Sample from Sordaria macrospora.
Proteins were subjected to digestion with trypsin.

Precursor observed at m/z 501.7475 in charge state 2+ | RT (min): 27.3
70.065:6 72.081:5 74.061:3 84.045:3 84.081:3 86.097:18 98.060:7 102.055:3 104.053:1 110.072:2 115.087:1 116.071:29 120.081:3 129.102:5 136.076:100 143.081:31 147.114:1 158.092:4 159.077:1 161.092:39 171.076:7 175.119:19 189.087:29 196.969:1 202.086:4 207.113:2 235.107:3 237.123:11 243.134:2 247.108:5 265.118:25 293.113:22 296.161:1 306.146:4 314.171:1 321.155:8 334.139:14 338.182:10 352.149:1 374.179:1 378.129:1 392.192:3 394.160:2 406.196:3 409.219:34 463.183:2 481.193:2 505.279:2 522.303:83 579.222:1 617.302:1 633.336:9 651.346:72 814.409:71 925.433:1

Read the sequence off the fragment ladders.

The precursor sits at m/z 501.7475 with charge 2+, so the neutral mass is 1001.480 Da.

Reading from the C-terminal end, the y series starts at water plus a proton (19.018):
y1 175.119: +156.101 = R
y2 338.182: +163.063 = Y
y3 409.219: +71.037 = A
y4 522.303: +113.084 = L/I
y5 651.346: +129.043 = E
y6 814.409: +163.063 = Y
From the last y ion to the intact peptide (MH+): 188.08 = a gap that could be G + M, or S + T

The b series goes from the N-terminus, and its starting value is a proton (1.007):
b2 189.087: +188.080 = a gap that could be G + M, or S + T
b3 352.149: +163.062 = Y
b4 481.193: +129.044 = E

Putting the steps together: (188.080 Da)YELAYR. This is not a full sequence. Read L as L or I.

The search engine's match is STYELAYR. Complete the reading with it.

188.080 Da is ST, whose residues add up to 188.080.
Total: 1001.482 Da calculated, 1001.480 Da from the precursor.

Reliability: confident, 99%
What each peak is: 175.119 y1 +R; 338.182 y2 +Y; 409.219 y3 +A; 522.303 y4 +L; 651.346 y5 +E; 814.409 y6 +Y; 189.087 b2 +ST; 352.149 b3 +Y; 481.193 b4 +E; 158.092 y1-17; 321.155 y2-17; 392.192 y3-17; 505.279 y4-17; 633.336 y5-18; 171.076 b2-18; 334.139 b3-18; 463.183 b4-18; 161.092 a2; 207.113 internal-AY-28; 235.107 internal-AY; 237.123 internal-TY-28; 243.134 internal-EL; 247.108 internal-TY-18; 265.118 internal-TY; 293.113 internal-YE; 296.161 internal-ELA-18; 314.171 internal-ELA; 394.160 internal-TYE; 406.196 internal-YEL; 74.061 T immonium; 84.045 E-18 immonium; 86.097 L/I immonium; 102.055 E immonium; 136.076 Y immonium